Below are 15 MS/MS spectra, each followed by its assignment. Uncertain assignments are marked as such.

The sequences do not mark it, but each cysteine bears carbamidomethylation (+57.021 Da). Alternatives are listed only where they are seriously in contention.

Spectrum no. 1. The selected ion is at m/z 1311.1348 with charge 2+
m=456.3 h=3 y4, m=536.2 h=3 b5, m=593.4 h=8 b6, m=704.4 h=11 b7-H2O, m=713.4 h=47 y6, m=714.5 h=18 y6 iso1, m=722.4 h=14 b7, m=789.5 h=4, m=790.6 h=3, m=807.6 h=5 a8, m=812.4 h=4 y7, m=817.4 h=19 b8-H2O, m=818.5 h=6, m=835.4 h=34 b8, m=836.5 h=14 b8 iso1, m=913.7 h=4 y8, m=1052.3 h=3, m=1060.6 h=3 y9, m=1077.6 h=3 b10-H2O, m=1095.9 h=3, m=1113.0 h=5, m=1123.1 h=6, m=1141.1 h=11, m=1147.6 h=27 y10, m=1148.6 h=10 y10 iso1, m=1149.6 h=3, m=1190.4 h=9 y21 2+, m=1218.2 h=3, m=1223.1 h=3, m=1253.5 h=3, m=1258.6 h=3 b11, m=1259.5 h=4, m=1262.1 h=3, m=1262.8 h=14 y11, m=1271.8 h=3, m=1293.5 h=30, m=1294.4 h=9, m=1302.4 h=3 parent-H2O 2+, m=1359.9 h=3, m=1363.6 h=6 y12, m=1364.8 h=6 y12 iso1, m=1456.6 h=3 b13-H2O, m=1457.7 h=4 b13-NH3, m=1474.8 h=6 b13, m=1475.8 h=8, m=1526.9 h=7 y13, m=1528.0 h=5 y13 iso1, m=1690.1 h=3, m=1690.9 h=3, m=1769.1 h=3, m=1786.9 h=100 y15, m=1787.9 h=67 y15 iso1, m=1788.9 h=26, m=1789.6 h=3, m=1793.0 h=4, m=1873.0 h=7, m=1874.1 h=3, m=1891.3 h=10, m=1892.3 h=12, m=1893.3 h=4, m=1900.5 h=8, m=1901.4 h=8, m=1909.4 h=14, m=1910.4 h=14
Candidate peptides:
- EIVGHGEIPYYTDSFTVPCPAIR (prob. 99%)
Bonds covered: 14 of 22

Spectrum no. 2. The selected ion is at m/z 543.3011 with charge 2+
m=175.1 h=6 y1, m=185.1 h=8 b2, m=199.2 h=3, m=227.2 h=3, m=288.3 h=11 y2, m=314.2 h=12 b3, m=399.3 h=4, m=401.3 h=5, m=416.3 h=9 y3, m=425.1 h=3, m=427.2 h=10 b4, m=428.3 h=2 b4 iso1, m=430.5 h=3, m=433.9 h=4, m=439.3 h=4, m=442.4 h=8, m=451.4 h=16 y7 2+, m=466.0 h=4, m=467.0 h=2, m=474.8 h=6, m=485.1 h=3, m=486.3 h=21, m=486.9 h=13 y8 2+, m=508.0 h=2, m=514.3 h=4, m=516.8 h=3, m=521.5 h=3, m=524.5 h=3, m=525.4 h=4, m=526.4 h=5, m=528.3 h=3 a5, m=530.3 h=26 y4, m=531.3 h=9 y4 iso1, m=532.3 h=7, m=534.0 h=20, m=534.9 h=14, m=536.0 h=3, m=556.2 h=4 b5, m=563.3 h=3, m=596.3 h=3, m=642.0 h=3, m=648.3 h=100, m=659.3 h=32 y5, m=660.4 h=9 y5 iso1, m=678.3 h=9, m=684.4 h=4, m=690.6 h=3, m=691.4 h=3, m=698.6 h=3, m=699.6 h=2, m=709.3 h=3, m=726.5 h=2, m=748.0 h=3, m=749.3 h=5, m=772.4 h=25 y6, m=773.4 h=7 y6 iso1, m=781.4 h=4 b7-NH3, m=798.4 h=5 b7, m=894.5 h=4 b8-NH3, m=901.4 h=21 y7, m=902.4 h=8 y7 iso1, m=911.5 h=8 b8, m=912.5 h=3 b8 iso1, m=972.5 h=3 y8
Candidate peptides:
- LAELENQIR (prob. 99%)
Bonds covered: 8 of 8

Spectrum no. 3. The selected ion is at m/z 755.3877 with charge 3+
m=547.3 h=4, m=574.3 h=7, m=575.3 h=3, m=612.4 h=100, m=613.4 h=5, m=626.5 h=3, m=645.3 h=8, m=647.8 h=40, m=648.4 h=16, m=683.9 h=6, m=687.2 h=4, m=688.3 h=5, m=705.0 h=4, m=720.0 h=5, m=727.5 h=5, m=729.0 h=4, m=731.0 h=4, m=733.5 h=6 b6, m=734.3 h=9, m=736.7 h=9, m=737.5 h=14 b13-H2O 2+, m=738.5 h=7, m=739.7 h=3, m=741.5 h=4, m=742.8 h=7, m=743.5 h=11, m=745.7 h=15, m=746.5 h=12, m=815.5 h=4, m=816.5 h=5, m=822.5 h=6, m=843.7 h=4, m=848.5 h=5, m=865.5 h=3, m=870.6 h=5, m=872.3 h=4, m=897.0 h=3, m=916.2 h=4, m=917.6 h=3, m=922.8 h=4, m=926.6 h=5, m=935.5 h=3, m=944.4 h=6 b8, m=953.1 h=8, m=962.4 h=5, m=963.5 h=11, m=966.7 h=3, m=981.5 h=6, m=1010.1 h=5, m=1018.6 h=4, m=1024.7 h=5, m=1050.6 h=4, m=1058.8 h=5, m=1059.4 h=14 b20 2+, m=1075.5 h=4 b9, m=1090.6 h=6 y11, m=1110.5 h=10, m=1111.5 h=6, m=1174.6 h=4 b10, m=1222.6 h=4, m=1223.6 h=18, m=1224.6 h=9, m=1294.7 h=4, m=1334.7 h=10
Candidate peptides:
- LLVYDEPNMVTTDGQSVVGVK (prob. 60%)

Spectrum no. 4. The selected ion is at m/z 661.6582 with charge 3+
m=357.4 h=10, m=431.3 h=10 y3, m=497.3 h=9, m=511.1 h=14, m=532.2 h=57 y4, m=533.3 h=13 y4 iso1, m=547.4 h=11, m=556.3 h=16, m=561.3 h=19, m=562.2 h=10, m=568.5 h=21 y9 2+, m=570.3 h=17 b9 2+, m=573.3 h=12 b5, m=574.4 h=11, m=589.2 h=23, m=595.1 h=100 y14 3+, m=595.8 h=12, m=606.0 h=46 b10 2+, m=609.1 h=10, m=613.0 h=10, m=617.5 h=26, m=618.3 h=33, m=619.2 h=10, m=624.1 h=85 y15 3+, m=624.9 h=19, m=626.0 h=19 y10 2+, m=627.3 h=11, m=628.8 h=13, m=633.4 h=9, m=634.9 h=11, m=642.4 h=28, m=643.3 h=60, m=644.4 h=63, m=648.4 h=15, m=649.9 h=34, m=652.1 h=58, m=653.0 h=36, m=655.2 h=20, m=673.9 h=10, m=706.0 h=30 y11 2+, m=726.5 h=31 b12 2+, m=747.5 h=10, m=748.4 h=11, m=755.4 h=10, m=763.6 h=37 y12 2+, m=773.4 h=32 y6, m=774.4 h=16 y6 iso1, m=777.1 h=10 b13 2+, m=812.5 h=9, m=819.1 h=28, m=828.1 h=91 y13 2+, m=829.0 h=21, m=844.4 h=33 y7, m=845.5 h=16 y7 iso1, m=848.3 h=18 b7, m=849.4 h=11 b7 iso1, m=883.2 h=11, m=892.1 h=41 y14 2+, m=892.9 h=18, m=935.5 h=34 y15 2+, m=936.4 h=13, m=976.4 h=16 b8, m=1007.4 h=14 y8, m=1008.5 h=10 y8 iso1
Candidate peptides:
- ISKEDCDKYALQTQQR (prob. 99%)
Bonds covered: 12 of 15

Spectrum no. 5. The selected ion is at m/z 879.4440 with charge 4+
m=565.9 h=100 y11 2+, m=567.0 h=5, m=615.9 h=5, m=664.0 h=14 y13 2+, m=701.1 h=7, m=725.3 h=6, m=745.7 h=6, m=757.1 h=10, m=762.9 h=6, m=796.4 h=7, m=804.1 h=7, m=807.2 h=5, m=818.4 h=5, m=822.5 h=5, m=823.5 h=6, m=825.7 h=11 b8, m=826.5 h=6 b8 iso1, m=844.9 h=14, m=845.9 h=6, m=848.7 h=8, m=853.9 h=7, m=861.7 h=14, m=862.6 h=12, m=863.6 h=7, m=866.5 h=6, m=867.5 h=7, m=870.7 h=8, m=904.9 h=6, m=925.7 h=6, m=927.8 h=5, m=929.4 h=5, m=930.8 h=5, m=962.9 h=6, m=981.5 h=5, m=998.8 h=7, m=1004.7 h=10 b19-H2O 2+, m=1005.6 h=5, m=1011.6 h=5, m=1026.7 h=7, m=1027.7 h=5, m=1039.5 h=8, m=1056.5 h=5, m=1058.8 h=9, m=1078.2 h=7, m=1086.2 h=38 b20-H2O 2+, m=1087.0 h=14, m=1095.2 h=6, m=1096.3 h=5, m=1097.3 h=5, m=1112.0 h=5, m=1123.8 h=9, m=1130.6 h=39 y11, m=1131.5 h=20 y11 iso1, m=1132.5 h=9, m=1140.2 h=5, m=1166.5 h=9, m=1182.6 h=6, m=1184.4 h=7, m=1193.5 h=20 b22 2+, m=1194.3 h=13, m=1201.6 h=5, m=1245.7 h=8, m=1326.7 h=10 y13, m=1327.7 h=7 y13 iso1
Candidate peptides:
- MLIPTVGIVDSNCNPTLVTYPVPGNDDSLDAVK (prob. 90%)
Bonds covered: 3 of 32

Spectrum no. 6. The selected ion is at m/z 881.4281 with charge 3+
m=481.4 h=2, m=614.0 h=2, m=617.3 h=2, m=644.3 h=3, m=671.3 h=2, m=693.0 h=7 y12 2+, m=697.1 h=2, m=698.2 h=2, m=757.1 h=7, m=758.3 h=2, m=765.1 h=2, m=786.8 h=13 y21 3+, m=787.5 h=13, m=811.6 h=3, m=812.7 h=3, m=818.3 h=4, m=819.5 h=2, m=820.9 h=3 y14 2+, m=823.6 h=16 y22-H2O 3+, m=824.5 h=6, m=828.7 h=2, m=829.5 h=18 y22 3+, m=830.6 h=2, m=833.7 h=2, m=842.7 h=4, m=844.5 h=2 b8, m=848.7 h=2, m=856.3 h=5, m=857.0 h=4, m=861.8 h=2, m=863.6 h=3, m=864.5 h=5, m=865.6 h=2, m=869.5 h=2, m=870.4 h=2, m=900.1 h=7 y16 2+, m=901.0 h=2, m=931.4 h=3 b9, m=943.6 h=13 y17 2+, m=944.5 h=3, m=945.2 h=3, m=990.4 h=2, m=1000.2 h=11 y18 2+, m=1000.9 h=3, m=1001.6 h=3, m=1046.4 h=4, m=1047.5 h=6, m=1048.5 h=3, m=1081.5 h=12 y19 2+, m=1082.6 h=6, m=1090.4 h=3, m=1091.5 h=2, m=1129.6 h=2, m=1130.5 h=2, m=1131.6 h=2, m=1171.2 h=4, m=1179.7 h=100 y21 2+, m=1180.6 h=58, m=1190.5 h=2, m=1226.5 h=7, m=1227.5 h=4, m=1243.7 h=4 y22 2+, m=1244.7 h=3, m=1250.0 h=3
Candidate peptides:
- GVQPVYLSSAQKPCTGANCVTYNK (prob. 90%)
Bonds covered: 9 of 23; Taxon: Magallana gigas

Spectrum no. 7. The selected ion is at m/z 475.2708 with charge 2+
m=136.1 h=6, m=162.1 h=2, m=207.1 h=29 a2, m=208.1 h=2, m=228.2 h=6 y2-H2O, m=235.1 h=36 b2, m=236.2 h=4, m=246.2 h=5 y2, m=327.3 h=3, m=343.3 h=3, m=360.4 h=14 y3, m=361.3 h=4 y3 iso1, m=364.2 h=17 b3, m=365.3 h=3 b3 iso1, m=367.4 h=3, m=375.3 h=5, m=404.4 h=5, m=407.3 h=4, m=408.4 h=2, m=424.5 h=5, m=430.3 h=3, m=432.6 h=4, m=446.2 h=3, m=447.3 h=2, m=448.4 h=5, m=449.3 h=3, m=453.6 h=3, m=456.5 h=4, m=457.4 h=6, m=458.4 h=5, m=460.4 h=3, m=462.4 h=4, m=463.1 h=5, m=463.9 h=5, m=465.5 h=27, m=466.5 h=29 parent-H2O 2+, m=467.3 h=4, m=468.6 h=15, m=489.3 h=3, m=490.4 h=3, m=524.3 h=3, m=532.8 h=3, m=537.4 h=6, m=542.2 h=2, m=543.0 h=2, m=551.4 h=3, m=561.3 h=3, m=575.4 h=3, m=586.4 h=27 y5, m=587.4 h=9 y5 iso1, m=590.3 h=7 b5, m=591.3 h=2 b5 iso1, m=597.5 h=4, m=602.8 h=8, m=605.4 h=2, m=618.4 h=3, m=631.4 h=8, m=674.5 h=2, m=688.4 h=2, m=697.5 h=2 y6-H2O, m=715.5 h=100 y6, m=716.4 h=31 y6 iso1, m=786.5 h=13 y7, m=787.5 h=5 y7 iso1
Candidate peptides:
- YAELLNVK (prob. 99%)
Bonds covered: 5 of 7

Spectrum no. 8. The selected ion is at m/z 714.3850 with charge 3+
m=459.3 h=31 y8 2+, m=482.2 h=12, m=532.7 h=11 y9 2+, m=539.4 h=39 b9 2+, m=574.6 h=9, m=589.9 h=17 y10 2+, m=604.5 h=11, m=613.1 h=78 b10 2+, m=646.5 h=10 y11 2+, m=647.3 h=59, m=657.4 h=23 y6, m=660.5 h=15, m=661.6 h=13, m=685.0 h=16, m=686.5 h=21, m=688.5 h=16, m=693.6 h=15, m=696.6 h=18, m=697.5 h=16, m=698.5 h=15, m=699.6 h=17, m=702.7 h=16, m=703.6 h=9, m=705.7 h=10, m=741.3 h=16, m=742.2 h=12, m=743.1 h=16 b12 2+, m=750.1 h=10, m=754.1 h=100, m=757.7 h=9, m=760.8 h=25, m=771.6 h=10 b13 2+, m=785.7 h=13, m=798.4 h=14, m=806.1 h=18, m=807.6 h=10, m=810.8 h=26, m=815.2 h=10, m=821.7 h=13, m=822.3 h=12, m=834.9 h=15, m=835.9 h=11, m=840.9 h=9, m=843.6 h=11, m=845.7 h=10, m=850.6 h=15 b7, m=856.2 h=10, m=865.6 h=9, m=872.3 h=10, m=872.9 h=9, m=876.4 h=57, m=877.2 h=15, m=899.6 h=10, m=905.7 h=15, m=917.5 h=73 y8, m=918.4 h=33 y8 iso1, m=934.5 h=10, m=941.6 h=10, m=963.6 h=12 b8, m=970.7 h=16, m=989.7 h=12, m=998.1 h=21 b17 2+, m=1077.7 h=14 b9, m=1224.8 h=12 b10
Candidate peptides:
- LHIEPFLINFPYGPDLQK (prob. 99%)
Bonds covered: 7 of 17

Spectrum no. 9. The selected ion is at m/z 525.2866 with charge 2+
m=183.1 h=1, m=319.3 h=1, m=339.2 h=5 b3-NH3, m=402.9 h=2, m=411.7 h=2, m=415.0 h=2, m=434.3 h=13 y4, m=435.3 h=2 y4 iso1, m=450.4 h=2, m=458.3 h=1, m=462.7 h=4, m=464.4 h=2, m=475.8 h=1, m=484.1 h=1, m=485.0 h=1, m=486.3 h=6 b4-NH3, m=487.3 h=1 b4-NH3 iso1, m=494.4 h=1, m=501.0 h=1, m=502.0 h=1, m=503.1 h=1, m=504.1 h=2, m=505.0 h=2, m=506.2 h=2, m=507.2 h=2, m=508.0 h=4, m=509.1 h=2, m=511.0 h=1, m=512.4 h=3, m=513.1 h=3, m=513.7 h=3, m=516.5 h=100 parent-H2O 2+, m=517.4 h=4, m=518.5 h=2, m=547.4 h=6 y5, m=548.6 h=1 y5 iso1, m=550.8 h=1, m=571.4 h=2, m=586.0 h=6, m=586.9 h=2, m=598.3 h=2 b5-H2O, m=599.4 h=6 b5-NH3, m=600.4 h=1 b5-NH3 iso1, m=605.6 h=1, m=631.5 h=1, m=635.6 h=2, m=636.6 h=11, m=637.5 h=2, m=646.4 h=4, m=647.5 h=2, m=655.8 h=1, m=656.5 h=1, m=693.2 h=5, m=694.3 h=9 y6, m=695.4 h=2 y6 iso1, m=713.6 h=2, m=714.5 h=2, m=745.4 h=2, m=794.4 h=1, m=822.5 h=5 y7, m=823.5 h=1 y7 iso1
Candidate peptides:
- QVQFIDATK (prob. 98%)
Bonds covered: 4 of 8; Taxon: Magallana gigas

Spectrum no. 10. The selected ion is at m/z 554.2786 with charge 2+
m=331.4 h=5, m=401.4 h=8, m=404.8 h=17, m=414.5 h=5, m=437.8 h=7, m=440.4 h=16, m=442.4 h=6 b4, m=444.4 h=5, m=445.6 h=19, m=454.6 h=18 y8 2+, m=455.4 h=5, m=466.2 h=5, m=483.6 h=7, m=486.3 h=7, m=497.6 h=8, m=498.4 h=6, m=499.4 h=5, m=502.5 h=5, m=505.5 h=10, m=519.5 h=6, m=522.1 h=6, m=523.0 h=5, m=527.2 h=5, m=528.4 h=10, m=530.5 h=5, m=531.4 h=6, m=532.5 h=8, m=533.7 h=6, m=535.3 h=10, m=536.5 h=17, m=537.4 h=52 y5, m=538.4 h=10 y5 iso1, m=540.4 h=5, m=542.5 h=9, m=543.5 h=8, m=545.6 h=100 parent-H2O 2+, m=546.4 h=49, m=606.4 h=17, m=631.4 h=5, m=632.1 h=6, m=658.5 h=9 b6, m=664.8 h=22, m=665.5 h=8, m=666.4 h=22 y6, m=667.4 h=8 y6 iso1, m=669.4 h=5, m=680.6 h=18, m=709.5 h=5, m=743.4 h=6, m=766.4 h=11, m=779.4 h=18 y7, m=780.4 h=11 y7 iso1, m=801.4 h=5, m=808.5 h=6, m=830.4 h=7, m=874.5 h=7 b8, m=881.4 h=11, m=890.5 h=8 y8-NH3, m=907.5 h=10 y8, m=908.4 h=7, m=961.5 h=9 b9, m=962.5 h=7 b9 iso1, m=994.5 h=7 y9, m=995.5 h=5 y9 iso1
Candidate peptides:
- ISQLESESSK (prob. 99%)
Bonds covered: 8 of 9

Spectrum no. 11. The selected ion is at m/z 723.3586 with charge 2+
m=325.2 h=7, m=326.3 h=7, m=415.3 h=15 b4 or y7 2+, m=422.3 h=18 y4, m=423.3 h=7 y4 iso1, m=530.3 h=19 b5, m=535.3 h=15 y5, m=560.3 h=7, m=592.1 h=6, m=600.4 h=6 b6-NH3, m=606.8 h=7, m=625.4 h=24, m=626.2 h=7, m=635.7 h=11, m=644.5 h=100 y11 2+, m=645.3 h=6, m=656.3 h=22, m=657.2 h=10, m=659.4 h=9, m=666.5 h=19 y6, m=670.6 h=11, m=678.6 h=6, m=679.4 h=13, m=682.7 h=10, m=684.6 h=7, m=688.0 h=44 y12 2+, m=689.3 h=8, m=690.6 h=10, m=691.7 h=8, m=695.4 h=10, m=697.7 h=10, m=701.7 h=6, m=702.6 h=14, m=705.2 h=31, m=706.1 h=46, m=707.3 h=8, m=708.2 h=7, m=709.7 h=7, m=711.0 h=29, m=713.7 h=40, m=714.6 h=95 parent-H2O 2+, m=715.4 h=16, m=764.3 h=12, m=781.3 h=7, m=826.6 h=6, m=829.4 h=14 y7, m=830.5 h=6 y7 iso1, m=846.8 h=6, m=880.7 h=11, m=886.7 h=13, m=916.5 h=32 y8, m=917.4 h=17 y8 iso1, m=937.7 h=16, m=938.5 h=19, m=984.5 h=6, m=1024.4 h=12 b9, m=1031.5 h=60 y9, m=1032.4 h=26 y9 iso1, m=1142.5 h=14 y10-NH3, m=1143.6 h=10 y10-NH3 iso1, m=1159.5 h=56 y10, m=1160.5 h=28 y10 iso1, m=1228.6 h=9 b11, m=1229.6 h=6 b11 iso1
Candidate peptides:
- ASKQDSYMLGFAK (prob. 99%)
Bonds covered: 10 of 12

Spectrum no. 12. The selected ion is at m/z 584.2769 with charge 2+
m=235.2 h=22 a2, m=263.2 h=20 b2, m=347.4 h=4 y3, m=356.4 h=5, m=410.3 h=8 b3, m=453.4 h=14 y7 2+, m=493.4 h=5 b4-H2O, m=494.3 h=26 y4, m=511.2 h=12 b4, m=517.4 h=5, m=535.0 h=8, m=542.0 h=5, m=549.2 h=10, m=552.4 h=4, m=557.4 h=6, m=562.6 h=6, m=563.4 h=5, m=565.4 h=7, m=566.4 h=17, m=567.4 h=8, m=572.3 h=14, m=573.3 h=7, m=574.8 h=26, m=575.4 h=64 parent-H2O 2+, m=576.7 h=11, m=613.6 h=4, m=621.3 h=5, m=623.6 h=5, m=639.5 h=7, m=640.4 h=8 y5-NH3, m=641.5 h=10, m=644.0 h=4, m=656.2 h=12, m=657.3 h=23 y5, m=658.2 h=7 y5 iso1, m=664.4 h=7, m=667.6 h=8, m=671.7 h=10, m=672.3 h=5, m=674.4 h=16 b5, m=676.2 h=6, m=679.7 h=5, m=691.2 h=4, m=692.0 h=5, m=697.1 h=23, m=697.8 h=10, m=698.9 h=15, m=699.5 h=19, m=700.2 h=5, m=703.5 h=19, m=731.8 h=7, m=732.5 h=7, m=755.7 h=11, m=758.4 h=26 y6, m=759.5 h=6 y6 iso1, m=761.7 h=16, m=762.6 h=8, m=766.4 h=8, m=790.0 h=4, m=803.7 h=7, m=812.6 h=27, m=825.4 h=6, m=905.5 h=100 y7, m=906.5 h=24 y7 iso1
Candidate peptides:
- YVFTYFDGR (prob. 99%)
Bonds covered: 5 of 8

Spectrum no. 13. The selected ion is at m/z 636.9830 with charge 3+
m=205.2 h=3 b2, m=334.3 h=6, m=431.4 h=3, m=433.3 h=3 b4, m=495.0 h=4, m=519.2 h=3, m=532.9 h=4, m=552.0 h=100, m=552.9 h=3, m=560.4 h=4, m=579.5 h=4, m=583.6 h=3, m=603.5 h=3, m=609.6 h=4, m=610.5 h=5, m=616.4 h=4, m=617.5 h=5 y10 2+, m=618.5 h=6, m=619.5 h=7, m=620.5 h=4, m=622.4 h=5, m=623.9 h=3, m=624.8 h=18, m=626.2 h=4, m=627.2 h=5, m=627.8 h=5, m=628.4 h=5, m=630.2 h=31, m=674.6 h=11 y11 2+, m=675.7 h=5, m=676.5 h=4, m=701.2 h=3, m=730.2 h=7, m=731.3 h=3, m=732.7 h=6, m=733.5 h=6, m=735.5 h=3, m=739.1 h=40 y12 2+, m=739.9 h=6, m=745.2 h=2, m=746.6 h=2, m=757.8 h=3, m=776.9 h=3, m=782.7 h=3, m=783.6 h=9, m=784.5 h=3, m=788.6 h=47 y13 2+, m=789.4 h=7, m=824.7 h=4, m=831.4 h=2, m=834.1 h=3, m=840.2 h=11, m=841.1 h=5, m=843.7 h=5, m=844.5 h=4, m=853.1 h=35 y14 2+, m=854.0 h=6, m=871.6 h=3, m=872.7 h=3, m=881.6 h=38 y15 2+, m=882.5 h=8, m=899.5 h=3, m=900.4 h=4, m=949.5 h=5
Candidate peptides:
- FGEVENCVLKQDLETK (prob. 99%)
Bonds covered: 6 of 15

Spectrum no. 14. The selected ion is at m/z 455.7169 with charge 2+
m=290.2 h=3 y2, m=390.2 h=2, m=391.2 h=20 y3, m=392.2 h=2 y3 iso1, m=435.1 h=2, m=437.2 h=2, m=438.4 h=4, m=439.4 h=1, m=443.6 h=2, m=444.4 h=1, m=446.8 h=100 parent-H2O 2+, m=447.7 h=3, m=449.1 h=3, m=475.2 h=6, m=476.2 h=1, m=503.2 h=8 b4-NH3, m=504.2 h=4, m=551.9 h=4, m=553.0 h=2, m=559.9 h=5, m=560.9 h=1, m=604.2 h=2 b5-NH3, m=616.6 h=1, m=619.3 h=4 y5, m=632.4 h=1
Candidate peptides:
- QYDITDR (prob. 80%)

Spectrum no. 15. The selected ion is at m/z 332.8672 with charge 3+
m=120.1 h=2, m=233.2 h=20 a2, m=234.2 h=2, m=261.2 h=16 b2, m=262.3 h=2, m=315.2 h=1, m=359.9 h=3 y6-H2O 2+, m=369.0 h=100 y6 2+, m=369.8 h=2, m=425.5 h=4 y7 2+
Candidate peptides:
- FLPLHLEK (prob. 90%)
Bonds covered: 2 of 7; Taxon: Magallana gigas

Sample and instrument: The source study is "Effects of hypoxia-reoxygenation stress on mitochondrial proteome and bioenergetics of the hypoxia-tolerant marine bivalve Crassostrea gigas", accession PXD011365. Taxonomy: Magallana gigas. The proteins were cleaved with trypsin. Low-resolution MS/MS; allow 0.5 m/z on fragment masses.